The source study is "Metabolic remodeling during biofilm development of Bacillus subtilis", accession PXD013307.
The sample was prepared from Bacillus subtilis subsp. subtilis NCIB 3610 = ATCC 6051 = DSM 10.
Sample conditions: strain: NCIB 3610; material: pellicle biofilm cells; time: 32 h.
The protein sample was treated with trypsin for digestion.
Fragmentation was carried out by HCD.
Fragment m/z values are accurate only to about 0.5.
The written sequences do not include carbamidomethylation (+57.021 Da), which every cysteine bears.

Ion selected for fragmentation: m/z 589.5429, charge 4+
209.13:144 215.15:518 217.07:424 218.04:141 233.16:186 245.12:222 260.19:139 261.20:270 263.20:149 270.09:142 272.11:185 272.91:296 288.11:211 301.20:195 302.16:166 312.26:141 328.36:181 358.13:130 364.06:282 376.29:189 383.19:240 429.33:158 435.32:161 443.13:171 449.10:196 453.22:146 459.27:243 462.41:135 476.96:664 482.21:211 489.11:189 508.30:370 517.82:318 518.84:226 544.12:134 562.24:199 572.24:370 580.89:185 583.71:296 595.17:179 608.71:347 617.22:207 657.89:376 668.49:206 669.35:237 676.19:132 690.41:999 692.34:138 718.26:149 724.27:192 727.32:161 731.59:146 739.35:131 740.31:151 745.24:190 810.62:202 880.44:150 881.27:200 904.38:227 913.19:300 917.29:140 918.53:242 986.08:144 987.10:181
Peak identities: 260.19 -> a3, 270.09 -> b3-H2O, 288.11 -> b3, 595.17 -> y11^2, 608.71 -> y16^3, 657.89 -> y17^3, 690.41 -> y18^3, 692.34 -> y6, 745.24 -> y13^2, 810.62 -> y14^2, 904.38 -> y8, 986.08 -> y17^2
Peptide matches:
1. TGEPFGFMHYGVKPDIITM[Oxidation]AK (prob. 90%)
Modifications: oxidation on M19 | Explained intensity: 22% | Bonds covered: 8 of 20 | Taxon: Bacillus subtilis | Residues whose order the peaks leave open: T1-E3, G6-F7, H9-Y10, G11-K13, P14-D15, I16-K21